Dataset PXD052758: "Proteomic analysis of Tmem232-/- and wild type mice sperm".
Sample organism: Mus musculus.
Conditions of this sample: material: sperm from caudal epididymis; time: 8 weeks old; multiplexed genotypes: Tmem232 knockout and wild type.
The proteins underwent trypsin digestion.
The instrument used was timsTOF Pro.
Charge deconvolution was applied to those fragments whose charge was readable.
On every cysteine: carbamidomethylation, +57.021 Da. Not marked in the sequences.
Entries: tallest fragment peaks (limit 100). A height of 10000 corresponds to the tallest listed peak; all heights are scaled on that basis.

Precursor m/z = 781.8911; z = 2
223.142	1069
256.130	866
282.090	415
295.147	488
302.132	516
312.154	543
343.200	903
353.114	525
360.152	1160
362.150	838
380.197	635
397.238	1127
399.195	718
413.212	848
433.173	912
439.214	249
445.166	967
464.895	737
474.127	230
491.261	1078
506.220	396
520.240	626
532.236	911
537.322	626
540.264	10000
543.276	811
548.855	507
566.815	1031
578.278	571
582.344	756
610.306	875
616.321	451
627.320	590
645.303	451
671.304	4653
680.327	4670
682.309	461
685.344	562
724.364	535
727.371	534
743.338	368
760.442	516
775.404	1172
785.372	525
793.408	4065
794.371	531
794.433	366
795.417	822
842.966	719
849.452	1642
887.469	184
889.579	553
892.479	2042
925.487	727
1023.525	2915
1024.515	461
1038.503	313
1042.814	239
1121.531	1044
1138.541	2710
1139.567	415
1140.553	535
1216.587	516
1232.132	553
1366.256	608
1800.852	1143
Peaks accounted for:
ion	m/z
y_6	680.33
y_7	793.41
y_8	892.48
y_9	1023.53
y_10	1138.54
b_3	312.15
b_5	540.26
b_6	671.30
y_7-H2O	775.40
b_10-NH3	1038.50
internal ATE	302.13
internal ATEM	433.17
Suggested sequence: (pyro)-QSIIDMVLATEMTK
Reliability: 0.90
Modified residues: cyclisation to pyroglutamate on the N-terminus
Molecular formula: C67H115N15O23S2
Calculated mass: 1561.7732 Da
Precursor mass error: -3.5 ppm
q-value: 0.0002
Observed mass: 1561.768 Da
Order not shown by the fragments: Q1-I3, A9-K14